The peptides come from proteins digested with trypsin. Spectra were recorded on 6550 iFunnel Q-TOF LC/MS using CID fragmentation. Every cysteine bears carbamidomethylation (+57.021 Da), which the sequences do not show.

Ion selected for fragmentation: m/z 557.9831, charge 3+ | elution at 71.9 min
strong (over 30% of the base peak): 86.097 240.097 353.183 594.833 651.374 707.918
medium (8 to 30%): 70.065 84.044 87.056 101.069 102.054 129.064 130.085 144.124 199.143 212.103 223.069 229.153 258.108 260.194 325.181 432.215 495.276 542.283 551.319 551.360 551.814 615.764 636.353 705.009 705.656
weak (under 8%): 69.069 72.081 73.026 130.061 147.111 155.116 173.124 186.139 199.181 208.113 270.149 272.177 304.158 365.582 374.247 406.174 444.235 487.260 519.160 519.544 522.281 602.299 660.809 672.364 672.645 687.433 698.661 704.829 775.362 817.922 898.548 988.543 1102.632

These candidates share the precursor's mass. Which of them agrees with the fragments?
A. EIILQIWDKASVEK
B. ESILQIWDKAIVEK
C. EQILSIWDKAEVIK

C, i.e. EQILSIWDKAEVIK. b and y ion matches: 1 for A, 4 for B and 9 for C.

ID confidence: 99%
Matched peaks: 72.081 is imm(V) | 84.044 is imm(E-18) | 86.097 is imm(L/I) | 101.069 is imm(Q) | 102.054 is a1 | 130.085 is y1-17 | 147.111 is y1 | 240.097 is b2-18 | 258.108 is b2 | 260.194 is y2 | 353.183 is b3-18 | 551.319 is y9^2 | 594.833 is y10^2 | 651.374 is y11^2 | 687.433 is y6 | 707.918 is y12^2 | 988.543 is y8